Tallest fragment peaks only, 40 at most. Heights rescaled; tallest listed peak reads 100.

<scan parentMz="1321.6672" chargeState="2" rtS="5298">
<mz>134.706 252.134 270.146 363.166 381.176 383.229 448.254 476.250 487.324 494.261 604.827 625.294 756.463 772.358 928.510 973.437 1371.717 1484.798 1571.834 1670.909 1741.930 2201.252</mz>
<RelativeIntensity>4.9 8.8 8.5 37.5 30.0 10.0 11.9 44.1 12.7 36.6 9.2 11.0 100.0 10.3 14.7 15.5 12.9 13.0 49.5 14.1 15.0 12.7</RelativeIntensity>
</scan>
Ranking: {"EPATIMEEAVSIDVTQGDPATLQVK": "highly likely"}
Modifications: none; Calculated mass: 2641.3157 Da; Error: +1.6 ppm; Share of listed intensity explained: 70%; Bonds covered: 9 of 24; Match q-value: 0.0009; Protein: Titin (Ttn, A2ASS6); Measured neutral mass: 2641.320 Da; Residues the ladder does not order: E1-E7, D13-Q16, G17-D18, P19-T21, L22-K25
What each peak is: 270.146 -> a3, 381.176 -> b4-18, 383.229 -> int(PATI), 487.324 -> y4, 494.261 -> b5-18, 625.294 -> b6-18, 756.463 -> y7, 772.358 -> b7, 928.510 -> y9, 1371.717 -> y13, 1484.798 -> y14, 1571.834 -> y15, 1670.909 -> y16, 1741.930 -> y17

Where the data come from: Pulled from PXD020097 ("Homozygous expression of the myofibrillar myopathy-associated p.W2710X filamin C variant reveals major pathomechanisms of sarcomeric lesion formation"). Organism of origin: Mus musculus. The sample: material: soleus muscle fiber sarcoplasm, laser-microdissected; extract: tryptic digest. Proteins were subjected to digestion with trypsin. Acquisition was done on Q Exactive.